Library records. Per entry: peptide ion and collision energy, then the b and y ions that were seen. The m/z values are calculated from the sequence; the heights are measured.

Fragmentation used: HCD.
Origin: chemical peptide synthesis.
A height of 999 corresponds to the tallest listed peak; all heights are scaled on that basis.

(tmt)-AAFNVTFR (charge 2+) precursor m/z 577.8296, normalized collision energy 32
175.1190 792 y1
301.2073 276 b1
322.1874 103 y2
372.2444 241 b2
423.2350 69 y3
519.3129 207 b3
522.3035 69 y4
633.3558 999 b4
636.3464 103 y5
732.4242 655 b5
783.4148 241 y6
833.4719 689 b6
854.4519 551 y7
980.5403 310 b7

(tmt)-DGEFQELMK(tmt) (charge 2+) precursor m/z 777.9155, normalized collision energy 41
345.1971 669 b1
376.2757 689 y1
402.2186 260 b2
507.3162 460 y2
531.2612 999 b3
620.4003 340 y3
678.3297 480 b4
749.4429 200 y4
806.3882 659 b5
877.5015 80 y5
935.4308 839 b6
1024.5698 90 y6
1048.5149 280 b7
1179.5553 80 b8
1210.6339 100 y8

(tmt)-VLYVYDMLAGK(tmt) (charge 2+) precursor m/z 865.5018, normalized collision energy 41
329.2386 999 b1
376.2757 220 y1
433.2972 450 y2
442.3227 899 b2
504.3343 390 y3
605.3860 749 b3
617.4184 170 y4
704.4544 310 b4
748.4589 270 y5
863.4858 120 y6
867.5178 60 b5
982.5447 390 b6
1026.5492 160 y7
1113.5852 110 b7
1125.6176 70 y8
1226.6692 40 b8
1288.6809 50 y9
1297.7064 20 b9
1401.7649 30 y10

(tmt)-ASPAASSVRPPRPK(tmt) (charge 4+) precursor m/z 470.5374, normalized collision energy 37
237.1679 40 y2++
301.2073 140 b1
315.2184 20 y3++
360.2397 100 y7+++
363.7448 30 y4++
376.2757 190 y1
388.2393 999 b2
412.2712 440 y5++
418.2611 70 y9+++
441.9401 50 y10+++
469.6070 380 b12+++
473.3285 500 y2
497.9701 430 y12+++
501.9579 60 b13+++
526.9808 390 y13+++
528.8036 140 b9++
539.8560 20 y7++
556.3292 879 b4
583.3720 100 y8++
626.8880 320 y9++
627.3663 460 b5
662.4066 160 y10++
697.9251 160 y11++
714.3984 80 b6
746.4515 290 y12++
789.9675 120 y13++
801.4304 60 b7
823.5352 110 y5

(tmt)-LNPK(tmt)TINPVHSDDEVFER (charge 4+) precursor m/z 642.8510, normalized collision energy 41
175.1190 210 y1
304.1616 20 y2
343.2543 110 b1
451.2299 50 y3
456.3076 370 b4++
457.2972 310 b2
506.8314 460 b5++
550.2984 80 y4
563.3734 270 b6++
567.2465 60 y9++
620.3949 999 b7++
630.6877 20 b13+++
668.9213 110 b8++
673.7019 10 b14+++
679.3409 150 y5
718.4555 60 b9++
794.3679 110 y6
909.3948 60 y7
996.4269 180 y8
1133.4858 120 y9
1232.5542 10 y10

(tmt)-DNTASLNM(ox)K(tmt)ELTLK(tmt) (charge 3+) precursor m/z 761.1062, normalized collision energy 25
345.1971 714 b1
376.2757 999 y1
459.2401 143 b2
489.3598 428 y2
560.2878 143 b3
590.4075 571 y3
595.3997 285 y6++
631.3249 285 b4
668.9174 285 y7++
703.4915 571 y4
725.9388 285 y8++
789.9135 856 b10++
825.9969 428 y10++
832.5341 285 y5
846.4556 714 b11++
861.5154 285 y11++
896.9794 285 b12++
953.5214 714 b13++
969.0607 571 y13++

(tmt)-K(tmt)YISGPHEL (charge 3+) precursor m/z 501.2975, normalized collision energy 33
132.1019 20 y1
294.2177 20 b1++
375.7494 40 b2++
398.2034 10 y3
432.2914 40 b3++
475.8074 50 b4++
504.3181 999 b5++
552.8445 170 b6++
621.3740 170 b7++
685.8953 10 b8++
1007.6290 20 b5

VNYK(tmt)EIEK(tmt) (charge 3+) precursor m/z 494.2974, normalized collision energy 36
214.1186 270 b2
367.7236 40 b4++
376.2757 400 y1
377.1819 40 b3
432.2448 10 b5++
505.3183 999 y2
552.8551 310 y5++
618.4024 280 y3
634.3867 390 y6++
691.4082 180 y7++
734.4398 40 b4
747.4450 220 y4
863.4824 80 b5